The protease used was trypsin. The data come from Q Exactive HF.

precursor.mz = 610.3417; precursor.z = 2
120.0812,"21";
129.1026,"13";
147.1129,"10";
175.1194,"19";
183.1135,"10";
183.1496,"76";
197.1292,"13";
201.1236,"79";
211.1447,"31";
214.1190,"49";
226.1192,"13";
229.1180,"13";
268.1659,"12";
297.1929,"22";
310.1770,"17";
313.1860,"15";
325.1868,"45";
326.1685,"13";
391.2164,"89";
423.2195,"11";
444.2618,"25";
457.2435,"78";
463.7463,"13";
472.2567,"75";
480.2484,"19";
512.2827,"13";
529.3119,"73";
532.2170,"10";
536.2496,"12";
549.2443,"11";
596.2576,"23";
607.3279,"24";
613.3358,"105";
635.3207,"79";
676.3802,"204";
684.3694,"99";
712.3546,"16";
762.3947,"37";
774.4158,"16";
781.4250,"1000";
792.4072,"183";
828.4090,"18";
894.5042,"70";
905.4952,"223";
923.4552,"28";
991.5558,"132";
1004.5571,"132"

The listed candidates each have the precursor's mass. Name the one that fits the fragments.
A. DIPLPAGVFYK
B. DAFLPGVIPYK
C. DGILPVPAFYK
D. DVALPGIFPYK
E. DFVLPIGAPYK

A; DIPLPAGVFYK.

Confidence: 99%
Fragment annotation:
y1 147.11
y2 310.18
y3 457.24
y5 613.34
y6 684.37
y7 781.43
y7(2+) 391.22
y8 894.50
y9 991.56
b2 229.12
b3 326.17
y1-H2O 129.10
a2 201.12
internal-IP-CO 183.15
internal-IP 211.14
internal-PAG 226.12
internal-PAGV 325.19
internal-PAGVF 472.26
internal-PAGVFY 635.32
imm F 120.08